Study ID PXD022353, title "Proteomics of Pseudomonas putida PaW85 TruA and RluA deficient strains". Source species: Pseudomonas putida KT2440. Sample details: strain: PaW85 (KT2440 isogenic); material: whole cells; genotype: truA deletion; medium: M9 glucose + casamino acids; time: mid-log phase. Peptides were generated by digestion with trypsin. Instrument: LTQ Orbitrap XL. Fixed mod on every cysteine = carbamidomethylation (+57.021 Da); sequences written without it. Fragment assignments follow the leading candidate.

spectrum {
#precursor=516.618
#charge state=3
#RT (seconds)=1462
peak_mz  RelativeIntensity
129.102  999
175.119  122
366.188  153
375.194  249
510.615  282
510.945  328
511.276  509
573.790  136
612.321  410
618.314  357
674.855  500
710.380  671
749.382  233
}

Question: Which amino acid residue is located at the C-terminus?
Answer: Arginine, R.

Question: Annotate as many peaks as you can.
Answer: {"175.119": "y1", "511.276": "y5", "612.321": "y6", "749.382": "y7", "375.194": "y7++", "618.314": "y12++", "674.855": "y13++", "710.380": "y14++", "366.188": "y7-H2O++", "573.790": "y11-H2O++", "510.615": "precursor-H2O+++", "510.945": "precursor-NH3+++"}

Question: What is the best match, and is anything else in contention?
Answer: KALAEASKHTAHGAR
Estimated probability: 99%

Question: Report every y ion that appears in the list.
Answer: y1, y5, y6, y7, y12, y13 and y14.

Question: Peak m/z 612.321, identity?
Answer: It is y6 at m/z 612.321: the last 6 residues (TAHGAR), charge 1+.

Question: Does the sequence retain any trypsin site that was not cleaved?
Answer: 2 in total, after K1 and K8.